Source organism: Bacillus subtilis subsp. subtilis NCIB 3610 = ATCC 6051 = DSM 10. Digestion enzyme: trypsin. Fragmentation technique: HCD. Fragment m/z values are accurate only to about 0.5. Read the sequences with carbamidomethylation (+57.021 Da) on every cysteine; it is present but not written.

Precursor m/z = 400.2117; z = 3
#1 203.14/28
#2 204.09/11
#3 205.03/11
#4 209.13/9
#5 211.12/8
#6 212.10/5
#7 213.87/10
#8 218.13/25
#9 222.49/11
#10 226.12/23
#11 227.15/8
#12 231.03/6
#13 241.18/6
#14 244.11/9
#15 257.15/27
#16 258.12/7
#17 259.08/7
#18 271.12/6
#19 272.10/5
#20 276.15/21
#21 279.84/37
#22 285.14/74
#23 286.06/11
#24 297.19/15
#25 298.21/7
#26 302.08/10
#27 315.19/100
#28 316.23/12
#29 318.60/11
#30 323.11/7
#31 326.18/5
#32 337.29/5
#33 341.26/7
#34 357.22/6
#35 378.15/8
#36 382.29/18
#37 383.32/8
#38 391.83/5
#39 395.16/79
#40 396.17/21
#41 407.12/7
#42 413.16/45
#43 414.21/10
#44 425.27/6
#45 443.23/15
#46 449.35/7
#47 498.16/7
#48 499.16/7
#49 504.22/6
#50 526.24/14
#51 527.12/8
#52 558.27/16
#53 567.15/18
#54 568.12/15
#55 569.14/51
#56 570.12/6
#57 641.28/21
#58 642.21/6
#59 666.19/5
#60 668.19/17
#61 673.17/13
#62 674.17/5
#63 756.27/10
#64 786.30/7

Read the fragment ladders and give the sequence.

The precursor m/z of 400.2117 at charge 3+ translates to a neutral mass of 1197.613 Da.

y-ion ladder, read starting at the C-terminus, from H2O plus a proton (19.018):
y2 218.13: +199.11 = a mass that would fit A + K/Q
y3 315.19: +97.06 = P
y4 443.23: +128.04 = K/Q
y5 558.27: +115.04 = D
Subtracting the last y ion from MH+: 640.35 = a gap (residues unknown)

b series read N-terminus first; origin at a proton (1.007):
b2 285.14: +284.13 = a mass that would fit F + H, or H + M(+15.99), or K/Q + R
b3 413.16: +128.02 = K/Q
b4 526.24: +113.08 = L/I
b5 641.28: +115.04 = D
b6 756.27: +114.99 = D

From these steps alone: {284.13}(K/Q)LDD(K/Q)P{199.11}. I and L are not distinguished.

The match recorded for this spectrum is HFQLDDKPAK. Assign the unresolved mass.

284.13 = HF (calculated 284.127)
199.11 = AK (calculated 199.132)
Calculated mass 1197.614 Da; observed 1197.613 Da.

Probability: 99%
Labelled peaks: 218.13 (y2+), 257.15 (a2+), 279.84 (y5++), 285.14 (b2+), 297.19 (y3-H2O+), 315.19 (y3+), 337.29 (y6++), 395.16 (b3-H2O+), 413.16 (b3+), 414.21 (b3+ isotope), 425.27 (y4-H2O+), 443.23 (y4+), 526.24 (b4+), 558.27 (y5+), 641.28 (b5+), 642.21 (b5+ isotope), 756.27 (b6+)